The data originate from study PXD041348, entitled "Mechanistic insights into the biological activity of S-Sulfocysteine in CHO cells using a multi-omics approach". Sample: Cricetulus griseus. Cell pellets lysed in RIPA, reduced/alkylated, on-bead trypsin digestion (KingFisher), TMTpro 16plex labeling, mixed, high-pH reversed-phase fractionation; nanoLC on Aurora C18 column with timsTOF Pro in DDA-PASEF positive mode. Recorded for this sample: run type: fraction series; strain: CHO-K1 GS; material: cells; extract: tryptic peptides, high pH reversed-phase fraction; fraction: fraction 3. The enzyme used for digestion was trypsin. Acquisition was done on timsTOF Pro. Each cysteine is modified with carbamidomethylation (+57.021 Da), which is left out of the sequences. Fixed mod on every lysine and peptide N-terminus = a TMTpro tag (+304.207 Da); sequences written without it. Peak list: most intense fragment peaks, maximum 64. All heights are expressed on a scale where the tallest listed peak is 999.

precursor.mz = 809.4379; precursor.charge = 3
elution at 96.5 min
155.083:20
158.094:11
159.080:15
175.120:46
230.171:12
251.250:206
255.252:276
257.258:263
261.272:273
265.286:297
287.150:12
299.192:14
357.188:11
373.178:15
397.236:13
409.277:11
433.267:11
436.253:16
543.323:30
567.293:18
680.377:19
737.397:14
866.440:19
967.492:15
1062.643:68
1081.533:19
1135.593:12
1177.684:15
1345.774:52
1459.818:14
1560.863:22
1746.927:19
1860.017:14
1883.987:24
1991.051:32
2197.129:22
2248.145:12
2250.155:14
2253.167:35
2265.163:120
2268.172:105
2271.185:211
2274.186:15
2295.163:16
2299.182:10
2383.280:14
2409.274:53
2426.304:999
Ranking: {"MMLGETNPADSKPGTIR": "90%"}
PTMs: only the fixed ones | Molecular formula: C91[13C]14H178N24[15N]4O32S2 | Calculated mass: 2425.2954 Da | Error: -1.5 ppm | Intensity explained: 39% | Bonds covered: 10 of 16 | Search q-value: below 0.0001 | Protein match: Nucleoside diphosphate kinase (LOC100765627, G3HBD3) | Location: 89-105 | Organism: Cricetulus griseus | Neutral mass: 2425.292 Da
Assignments:
155.083:20 = ?
158.094:11 = y1-NH3
159.080:15 = ?
175.120:46 = y1
230.171:12 = ?
251.250:206 = ?
255.252:276 = ?
257.258:263 = ?
261.272:273 = ?
265.286:297 = ?
287.150:12 = ?
299.192:14 = ?
357.188:11 = ?
373.178:15 = ?
397.236:13 = ?
409.277:11 = ?
433.267:11 = ?
436.253:16 = b1
543.323:30 = y5
567.293:18 = b2
680.377:19 = b3
737.397:14 = b4
866.440:19 = b5
967.492:15 = b6
1062.643:68 = ?
1081.533:19 = b7
1135.593:12 = ?
1177.684:15 = y8
1345.774:52 = y10
1459.818:14 = y11
1560.863:22 = y12
1746.927:19 = y14
1860.017:14 = y15
1883.987:24 = b12
1991.051:32 = y16
2197.129:22 = ?
2248.145:12 = ?
2250.155:14 = ?
2253.167:35 = ?
2265.163:120 = ?
2268.172:105 = ?
2271.185:211 = ?
2274.186:15 = ?
2295.163:16 = ?
2299.182:10 = ?
2383.280:14 = ?
2409.274:53 = ?
2426.304:999 = parent